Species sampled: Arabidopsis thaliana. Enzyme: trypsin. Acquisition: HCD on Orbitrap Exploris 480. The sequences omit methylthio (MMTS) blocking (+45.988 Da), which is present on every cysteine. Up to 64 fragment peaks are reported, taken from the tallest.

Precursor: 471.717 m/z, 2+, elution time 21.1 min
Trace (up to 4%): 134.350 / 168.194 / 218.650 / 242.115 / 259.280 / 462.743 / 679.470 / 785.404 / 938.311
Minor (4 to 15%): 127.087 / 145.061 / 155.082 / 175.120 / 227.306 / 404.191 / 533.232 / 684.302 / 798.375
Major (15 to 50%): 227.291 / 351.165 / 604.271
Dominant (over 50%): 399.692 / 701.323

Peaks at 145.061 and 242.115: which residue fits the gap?
Taking the difference yields 97.054, in agreement with proline (P), residue mass 97.053.

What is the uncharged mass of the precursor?
941.419 Da, the result of (m/z minus 1.00728) times 2.

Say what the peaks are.
y7 (701.323), y8++ (399.692), y7++ (351.165), y6 (604.271), y1 (175.120), y5 (533.232), y4 (404.191), int GP-CO (127.087), y8 (798.375), y7-NH3 (684.302), b2 (145.061), int GP (155.082), b3 (242.115)

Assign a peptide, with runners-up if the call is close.
SGPPAEGGDR
Chance of being right: 99%
Alternatives: none in contention

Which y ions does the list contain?
y1, y4, y5, y6, y7 and y8.

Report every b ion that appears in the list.
b2 and b3.

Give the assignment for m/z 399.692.
m/z 399.692 represents y8++, namely the last 8 residues (PPAEGGDR), charge 2+.